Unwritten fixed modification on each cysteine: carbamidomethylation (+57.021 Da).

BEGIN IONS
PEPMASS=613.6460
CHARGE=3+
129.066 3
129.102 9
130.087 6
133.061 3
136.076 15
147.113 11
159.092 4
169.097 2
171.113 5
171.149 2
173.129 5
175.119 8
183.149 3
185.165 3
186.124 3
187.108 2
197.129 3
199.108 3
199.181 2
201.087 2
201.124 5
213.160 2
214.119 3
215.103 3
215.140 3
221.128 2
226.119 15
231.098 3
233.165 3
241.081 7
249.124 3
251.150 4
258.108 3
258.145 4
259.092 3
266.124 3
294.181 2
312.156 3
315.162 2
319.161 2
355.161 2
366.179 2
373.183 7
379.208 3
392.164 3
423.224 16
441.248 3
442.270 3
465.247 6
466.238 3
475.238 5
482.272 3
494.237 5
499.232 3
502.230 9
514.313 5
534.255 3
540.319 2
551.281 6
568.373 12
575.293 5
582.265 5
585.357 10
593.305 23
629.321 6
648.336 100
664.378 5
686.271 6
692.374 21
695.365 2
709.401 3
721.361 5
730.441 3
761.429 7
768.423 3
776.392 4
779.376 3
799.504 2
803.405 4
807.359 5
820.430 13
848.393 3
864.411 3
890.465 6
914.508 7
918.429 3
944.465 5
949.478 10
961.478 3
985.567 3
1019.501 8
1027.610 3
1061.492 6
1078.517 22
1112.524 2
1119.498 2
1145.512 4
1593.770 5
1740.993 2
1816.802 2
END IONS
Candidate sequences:
* VDLHQVQEEIPQFEK [high]
Chemical formula: C82H127N21O27
Precursor error: -2.6 ppm
Share of listed intensity explained: 60%
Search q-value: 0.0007
Source protein: Major facilitator superfamily (MFS) profile domain-containing protein (SMACR_08038, A0A8S8ZRH2)
Location: 13-27
Order not fixed by the main ion series: V1-D2, L3-H4, F13-E14
Fragment matches: 129.102 -> y1-H2O; 130.087 -> y1-NH3; 147.113 -> y1; 187.108 -> a2; 215.103 -> b2; 226.119 -> internal PQ; 231.098 -> internal EE-CO; 241.081 -> internal EE-H2O; 251.150 -> internal LH; 258.108 -> internal QE; 258.145 -> y2-H2O; 259.092 -> internal EE; 266.124 -> internal HQ; 366.179 -> internal DLH; 379.208 -> internal LHQ; 423.224 -> y3; 465.247 -> b4; 466.238 -> b8-H2O++; 475.238 -> b8++; 494.237 -> internal DLHQ; 502.230 -> internal PQFE; 534.255 -> y4-NH3; 551.281 -> y4; 575.293 -> b5-H2O; 593.305 -> b5; 648.336 -> y5; 664.378 -> a6; 692.374 -> b6; 761.429 -> y6; 803.405 -> b7-NH3; 820.430 -> b7; 890.465 -> y7; 949.478 -> b8; 1019.501 -> y8; 1061.492 -> b9-NH3; 1078.517 -> b9

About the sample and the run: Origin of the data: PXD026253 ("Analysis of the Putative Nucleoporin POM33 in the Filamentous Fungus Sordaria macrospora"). Derived from Sordaria macrospora. Mycelium grown 3 d in liquid BMM; anti-TagRFP-T immunoprecipitation on Protein G Dynabeads; SDS-PAGE, lanes cut into 4 pieces, tryptic in-gel digestion, C18 StageTips; nanoLC C18 94 min gradient, Q Exactive HF, top10 HCD DDA; MaxQuant LFQ. Recorded for this sample: material: mycelium; medium: biomalt maize medium (BMM), liquid; time: 3 days growth; extract: anti-TagRFP-T pulldown, in-gel tryptic digest. The proteins underwent trypsin digestion. Spectra from Q Exactive HF. The software merged each recognised isotope cluster into one peak at charge 1.